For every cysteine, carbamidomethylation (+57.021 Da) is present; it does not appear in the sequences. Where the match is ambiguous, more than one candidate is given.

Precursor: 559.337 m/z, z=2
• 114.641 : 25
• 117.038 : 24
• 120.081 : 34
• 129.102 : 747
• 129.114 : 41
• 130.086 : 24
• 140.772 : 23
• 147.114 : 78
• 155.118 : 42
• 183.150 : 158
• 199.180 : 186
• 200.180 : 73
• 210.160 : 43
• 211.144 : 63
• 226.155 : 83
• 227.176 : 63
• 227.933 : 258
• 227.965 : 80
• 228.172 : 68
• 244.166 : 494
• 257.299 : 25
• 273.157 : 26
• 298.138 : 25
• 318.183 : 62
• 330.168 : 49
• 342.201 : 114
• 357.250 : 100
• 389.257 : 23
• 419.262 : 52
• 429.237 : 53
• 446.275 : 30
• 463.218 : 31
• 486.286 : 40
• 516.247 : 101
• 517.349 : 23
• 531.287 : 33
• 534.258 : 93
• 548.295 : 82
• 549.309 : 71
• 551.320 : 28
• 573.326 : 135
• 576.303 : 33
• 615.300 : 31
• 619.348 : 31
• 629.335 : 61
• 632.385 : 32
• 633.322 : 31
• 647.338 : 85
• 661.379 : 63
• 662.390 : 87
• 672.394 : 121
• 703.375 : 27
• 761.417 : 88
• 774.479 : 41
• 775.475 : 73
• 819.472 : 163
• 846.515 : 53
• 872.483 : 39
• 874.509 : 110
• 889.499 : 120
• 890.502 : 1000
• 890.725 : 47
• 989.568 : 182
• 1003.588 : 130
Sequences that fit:
1) KVAFVSELPK: 0.99
Calculated mass: 1116.6543 Da
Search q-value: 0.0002
From protein: medium-chain acyl-CoA ligase (Acsm5, A0AAX6R010)
Position in protein: 552-561
Residues the ladder does not order: none
Peaks accounted for: 120.081 imm F | 129.102 y1-H2O | 130.086 y1-NH3 | 147.114 y1 | 210.160 b2-H2O | 211.144 b2-NH3 | 226.155 y2-H2O | 228.172 b2 | 244.166 y2 | 318.183 int(VAF) | 330.168 int(SEL) | 357.250 y3 | 429.237 b8-NH3++ | 446.275 b4 | 463.218 int(FVSE) | 486.286 y4 | 573.326 y5 | 632.385 b6 | 672.394 y6 | 761.417 b7 | 819.472 y7 | 846.515 a8 | 872.483 y8-H2O | 874.509 b8 | 890.502 y8 | 989.568 y9

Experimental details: The study's record names Mus musculus and Heterocephalus glaber. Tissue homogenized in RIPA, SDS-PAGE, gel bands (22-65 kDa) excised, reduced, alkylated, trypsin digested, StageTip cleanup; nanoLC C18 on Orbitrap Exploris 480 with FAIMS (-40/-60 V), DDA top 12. The protease here was trypsin. Spectra from Orbitrap Exploris 480, fragmentation method HCD.